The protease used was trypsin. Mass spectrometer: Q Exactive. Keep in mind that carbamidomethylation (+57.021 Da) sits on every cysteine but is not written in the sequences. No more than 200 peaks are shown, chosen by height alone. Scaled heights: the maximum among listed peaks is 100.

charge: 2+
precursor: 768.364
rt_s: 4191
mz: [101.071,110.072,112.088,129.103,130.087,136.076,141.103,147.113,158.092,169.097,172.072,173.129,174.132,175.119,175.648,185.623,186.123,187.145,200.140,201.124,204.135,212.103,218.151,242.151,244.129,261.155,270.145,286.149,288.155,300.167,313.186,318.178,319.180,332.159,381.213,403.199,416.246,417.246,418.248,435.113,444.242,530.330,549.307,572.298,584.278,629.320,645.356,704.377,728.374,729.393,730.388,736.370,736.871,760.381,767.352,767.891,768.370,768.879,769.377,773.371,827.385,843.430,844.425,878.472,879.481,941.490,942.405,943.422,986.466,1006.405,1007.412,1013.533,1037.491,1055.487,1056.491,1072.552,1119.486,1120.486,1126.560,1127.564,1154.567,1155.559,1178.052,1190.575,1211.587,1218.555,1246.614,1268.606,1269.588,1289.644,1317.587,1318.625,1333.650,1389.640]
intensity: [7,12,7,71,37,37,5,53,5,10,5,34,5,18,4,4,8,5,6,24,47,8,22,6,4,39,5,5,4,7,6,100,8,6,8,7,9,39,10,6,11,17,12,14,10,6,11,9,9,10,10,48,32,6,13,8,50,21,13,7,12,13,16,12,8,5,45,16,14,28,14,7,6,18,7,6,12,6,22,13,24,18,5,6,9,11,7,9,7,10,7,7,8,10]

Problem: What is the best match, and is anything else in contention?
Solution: RGMVQGM[Oxidation]DDIVGGGK, 90%

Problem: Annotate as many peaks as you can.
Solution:
147.113,y1
204.135,y2
261.155,y3
318.178,y4
417.246,y5
530.330,y6
645.356,y7
760.381,y8
444.242,b4
572.298,b5
629.320,b6
1006.405,b9
1119.486,b10
1218.555,b11
1389.640,b14
129.103,y1-H2O
130.087,y1-NH3
186.123,y2-H2O
244.129,y3-NH3
300.167,y4-H2O
1127.564,y12-CH4SO
827.385,b8-CH4SO
942.405,b9-CH4SO
1154.567,b11-CH4SO
1211.587,b12-CH4SO
1268.606,b13-CH4SO
416.246,a4
1190.575,a11
736.370,p-CH4SO²⁺
768.370,p²⁺
172.072,int GGG
101.071,imm(Q)
112.088,imm(R-NH3)
319.180,y4 iso1
418.248,y5 iso1
736.871,p-CH4SO²⁺ iso1
768.879,p²⁺ iso1
769.377,p²⁺ iso2
1007.412,b9 iso1
1120.486,b10 iso1

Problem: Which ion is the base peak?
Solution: Ion: y4. m/z: 318.178. Corresponds to the last 4 residues (GGGK), charge 1+.

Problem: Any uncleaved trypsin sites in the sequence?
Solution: 1 skipped, after R1.

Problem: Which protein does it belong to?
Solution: Elongation factor G 1 (fusA1, Q7WRC7), residues 634 to 648.